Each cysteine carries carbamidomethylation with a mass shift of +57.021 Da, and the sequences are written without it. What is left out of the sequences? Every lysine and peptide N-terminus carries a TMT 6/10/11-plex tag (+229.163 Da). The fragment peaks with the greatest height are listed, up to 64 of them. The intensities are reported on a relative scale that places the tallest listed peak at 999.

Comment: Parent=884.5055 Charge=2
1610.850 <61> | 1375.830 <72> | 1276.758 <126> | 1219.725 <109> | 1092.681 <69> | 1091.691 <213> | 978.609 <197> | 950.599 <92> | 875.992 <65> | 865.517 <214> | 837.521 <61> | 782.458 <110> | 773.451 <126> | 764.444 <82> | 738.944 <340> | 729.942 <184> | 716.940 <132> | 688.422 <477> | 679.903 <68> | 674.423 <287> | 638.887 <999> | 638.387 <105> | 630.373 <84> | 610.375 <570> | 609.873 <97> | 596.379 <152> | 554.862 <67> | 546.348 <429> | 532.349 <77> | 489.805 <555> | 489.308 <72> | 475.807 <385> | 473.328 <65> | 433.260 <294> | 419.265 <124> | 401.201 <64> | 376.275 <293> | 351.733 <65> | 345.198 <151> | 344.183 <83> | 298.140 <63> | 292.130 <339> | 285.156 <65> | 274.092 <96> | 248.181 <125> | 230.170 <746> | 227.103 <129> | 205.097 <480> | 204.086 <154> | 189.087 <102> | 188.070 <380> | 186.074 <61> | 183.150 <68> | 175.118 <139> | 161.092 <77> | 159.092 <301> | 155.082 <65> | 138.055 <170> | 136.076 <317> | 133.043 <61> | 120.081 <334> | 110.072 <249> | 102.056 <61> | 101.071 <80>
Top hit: DKYILQGVTSW
Reliability: high
Elemental formula: C77[13C]8H132N16[15N]2O22
Theoretical neutral mass: 1766.9973 Da
Precursor error: -0.5 ppm
Matched intensity: 57%
Bonds covered: 9 of 10
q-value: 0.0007
Cleavage: one end was not made by the enzyme
Annotated peaks:
- 101.07: Q immonium
- 136.08: Y immonium
- 159.09: W immonium
- 161.09: internal-TS-CO
- 189.09: internal-TS
- 205.10: y1+
- 230.17: cleaved tag
- 285.16: internal-QGV
- 292.13: y2+
- 345.20: b1+
- 546.35: b5++
- 610.38: b6++
- 630.37: b7-NH3++
- 638.89: b7++
- 679.90: b8-NH3++
- 688.42: b8++
- 729.94: b9-H2O++
- 738.94: b9++
- 773.45: b10-H2O++
- 782.46: b10++
- 837.52: a3+
- 865.52: b3+
- 875.99: precursor-NH3++
- 978.61: b4+
- 1091.69: b5+
- 1219.73: b6+
- 1276.76: b7+
- 1375.83: b8+

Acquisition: Organism(s): Canis lupus familiaris. Sample conditions: material: cerebrospinal fluid. Protease for the digest: trypsin. Acquisition was done on Q Exactive Plus.